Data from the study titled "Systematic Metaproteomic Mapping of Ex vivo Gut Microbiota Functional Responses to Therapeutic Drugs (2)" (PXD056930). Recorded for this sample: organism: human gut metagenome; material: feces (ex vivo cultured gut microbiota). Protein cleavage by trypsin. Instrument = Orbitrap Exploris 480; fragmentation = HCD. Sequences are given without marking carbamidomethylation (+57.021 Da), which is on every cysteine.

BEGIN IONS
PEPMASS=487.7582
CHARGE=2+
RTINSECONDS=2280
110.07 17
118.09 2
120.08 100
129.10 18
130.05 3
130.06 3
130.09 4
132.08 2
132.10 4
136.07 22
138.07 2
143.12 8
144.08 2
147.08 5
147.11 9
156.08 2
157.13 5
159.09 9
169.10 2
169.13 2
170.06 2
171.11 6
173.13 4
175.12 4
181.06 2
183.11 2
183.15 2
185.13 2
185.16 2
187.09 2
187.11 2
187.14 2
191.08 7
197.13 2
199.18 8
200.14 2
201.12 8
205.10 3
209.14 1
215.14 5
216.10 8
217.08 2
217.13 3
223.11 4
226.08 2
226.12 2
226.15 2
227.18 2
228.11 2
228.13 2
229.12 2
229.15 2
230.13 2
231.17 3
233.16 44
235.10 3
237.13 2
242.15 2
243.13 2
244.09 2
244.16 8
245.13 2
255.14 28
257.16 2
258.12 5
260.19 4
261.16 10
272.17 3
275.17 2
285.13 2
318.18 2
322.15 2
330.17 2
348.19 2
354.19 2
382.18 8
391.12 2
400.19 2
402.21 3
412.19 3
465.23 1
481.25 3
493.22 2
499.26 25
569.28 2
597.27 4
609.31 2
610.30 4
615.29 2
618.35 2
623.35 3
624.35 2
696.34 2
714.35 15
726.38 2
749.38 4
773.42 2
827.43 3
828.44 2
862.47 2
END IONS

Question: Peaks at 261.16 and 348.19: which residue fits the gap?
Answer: It works out to 87.03, which fits serine (S) (residue mass 87.03).

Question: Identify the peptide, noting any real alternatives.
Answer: FLSQPFHV - confident

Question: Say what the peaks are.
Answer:
- y1, 118.09
- y2, 255.14
- y3, 402.21
- y4, 499.26
- y6, 714.35
- y7, 827.43
- b2, 261.16
- b3, 348.19
- y2-H2O, 237.13
- y4-H2O, 481.25
- y5-NH3, 610.30
- y6-H2O, 696.34
- a2, 233.16
- internal-LS-CO, 173.13
- internal-LS-H2O, 183.11
- internal-LS, 201.12
- internal-SQ, 216.10
- internal-PF-CO, 217.13
- internal-QP, 226.12
- internal-PF, 245.13
- internal-FH, 285.13
- internal-PFH, 382.18
- imm H, 110.07
- imm F, 120.08